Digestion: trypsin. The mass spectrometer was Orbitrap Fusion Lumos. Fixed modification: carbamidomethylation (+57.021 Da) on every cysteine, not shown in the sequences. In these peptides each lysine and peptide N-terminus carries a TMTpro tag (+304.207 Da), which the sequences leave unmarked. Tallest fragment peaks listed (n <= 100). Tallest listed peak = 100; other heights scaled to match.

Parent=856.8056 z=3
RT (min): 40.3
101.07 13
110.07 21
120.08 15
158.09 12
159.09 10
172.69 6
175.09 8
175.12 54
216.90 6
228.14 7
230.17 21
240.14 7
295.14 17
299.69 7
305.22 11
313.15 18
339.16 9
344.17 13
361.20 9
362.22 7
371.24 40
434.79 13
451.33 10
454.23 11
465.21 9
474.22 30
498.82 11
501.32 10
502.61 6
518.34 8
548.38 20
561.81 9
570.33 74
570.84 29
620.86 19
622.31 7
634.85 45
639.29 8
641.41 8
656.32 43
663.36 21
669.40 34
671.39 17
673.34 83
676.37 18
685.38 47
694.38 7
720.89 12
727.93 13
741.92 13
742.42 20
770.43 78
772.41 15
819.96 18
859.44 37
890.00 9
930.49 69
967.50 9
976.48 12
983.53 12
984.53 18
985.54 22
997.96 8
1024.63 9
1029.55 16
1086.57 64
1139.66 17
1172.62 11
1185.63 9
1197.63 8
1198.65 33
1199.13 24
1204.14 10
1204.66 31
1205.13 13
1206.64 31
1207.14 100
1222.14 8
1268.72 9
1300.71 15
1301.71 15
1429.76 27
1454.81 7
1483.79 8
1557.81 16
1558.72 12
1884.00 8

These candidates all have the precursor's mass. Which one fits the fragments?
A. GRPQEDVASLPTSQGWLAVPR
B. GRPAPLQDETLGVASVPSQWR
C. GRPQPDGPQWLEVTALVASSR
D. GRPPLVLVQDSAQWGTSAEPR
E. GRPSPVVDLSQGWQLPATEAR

GRPAPLQDETLGVASVPSQWR (B). The b and y ions that match come to 6 for A, 20 for B, 3 for C, 3 for D and 3 for E.

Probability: 99%
Peak labels:
Q immonium 101.07
y1-NH3 158.09
W immonium 159.09
y1 175.12
GVA internal 228.14
PSQ-H2O internal 295.14
b3-NH3^2 299.69
intact tag 305.22
PSQ internal 313.15
y2-NH3 344.17
y2 361.20
PLQD internal 454.23
b2-NH3 501.32
b2 518.34
b8-NH3^2 561.81
b8^2 570.33
b9^2 634.85
y5-NH3 656.32
b4-NH3 669.40
y5 673.34
b10-H2O^2 676.37
b10^2 685.38
b11^2 741.92
b11^2 isotope 742.42
b12^2 770.43
y6 772.41
b13^2 819.96
y7 859.44
b15-H2O^2 890.00
y8 930.49
b7 1024.63
y9 1029.55
y10 1086.57
b8 1139.66
b20^2 1197.63
y12 1300.71
y12 isotope 1301.71
y13 1429.76